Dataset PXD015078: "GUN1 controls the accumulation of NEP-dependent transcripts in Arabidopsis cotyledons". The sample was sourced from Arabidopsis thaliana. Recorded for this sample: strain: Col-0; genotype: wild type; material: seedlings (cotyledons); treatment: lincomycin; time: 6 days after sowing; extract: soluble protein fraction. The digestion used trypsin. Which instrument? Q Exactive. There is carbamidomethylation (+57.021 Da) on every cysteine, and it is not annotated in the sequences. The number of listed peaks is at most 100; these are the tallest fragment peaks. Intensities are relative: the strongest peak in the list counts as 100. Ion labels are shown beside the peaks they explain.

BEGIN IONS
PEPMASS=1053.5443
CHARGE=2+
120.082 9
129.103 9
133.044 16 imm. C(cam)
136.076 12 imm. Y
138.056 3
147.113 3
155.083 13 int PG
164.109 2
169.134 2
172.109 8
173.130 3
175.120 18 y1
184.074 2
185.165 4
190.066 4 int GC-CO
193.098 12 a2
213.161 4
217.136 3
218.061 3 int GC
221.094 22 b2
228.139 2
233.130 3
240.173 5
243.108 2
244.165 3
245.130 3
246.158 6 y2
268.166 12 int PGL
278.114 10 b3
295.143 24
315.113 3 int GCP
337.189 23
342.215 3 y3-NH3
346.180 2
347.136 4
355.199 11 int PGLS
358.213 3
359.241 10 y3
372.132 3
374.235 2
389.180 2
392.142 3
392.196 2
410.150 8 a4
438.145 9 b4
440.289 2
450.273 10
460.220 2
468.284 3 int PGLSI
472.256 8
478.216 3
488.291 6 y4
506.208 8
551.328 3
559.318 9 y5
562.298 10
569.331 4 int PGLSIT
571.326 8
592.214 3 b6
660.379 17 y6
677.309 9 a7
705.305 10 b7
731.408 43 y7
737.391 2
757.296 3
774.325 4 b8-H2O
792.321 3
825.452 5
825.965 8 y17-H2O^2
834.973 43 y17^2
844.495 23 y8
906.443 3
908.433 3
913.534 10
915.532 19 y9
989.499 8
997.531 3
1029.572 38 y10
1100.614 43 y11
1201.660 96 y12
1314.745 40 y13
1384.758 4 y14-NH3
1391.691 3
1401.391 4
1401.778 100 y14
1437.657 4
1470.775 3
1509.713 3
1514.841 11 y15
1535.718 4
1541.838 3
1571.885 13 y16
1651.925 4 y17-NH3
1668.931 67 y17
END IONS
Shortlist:
#1 GYGCPGLSITANAIATAEIAR [0.99]
PTMs: only the fixed ones; Formula: C90H148N26O30S; Monoisotopic mass: 2105.0575 Da; Error: +7.8 ppm; Bonds covered: 19 of 20; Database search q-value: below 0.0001; Stretches of unproven order: G1-Y2